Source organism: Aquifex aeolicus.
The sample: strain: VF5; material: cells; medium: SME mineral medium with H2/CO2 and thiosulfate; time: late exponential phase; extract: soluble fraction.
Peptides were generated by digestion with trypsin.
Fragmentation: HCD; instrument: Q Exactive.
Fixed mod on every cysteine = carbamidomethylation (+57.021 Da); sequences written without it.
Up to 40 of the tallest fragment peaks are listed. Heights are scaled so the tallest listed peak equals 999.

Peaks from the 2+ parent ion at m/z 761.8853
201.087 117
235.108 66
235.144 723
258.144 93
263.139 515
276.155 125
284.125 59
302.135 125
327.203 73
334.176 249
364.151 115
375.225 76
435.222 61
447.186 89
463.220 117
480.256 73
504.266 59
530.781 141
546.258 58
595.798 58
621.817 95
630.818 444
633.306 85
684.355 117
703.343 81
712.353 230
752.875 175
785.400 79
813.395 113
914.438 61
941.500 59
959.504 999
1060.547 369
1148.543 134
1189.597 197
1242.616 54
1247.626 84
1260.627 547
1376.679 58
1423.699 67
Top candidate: VYAETPTKEEVEK, probability 99%
Chemical formula: C67H107N15O25; Bond coverage: 10 of 12; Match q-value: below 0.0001; Taxon: Aquifex aeolicus; Measured neutral mass: 1521.756 Da
Ions assigned:
201.09: AE internal
235.11: YA internal
235.14: a_2
258.14: y_2-H2O
263.14: b_2
276.16: y_2
284.13: AET-H2O internal
302.14: AET internal
327.20: PTK internal
334.18: b_3
364.15: YAE internal
375.23: y_3
435.22: a_4
463.22: b_4
480.26: y_8 2+
504.27: y_4
530.78: y_9 2+
546.26: b_5-H2O
621.82: y_11-H2O 2+
630.82: y_11 2+
633.31: y_5
684.36: PTKEEV internal
703.34: y_12-H2O 2+
712.35: y_12 2+
752.88: precursor-H2O 2+
941.50: y_8-H2O
959.50: y_8
1060.55: y_9
1148.54: b_10
1189.60: y_10
1242.62: y_11-H2O
1247.63: b_11
1260.63: y_11
1376.68: b_12
1423.70: y_12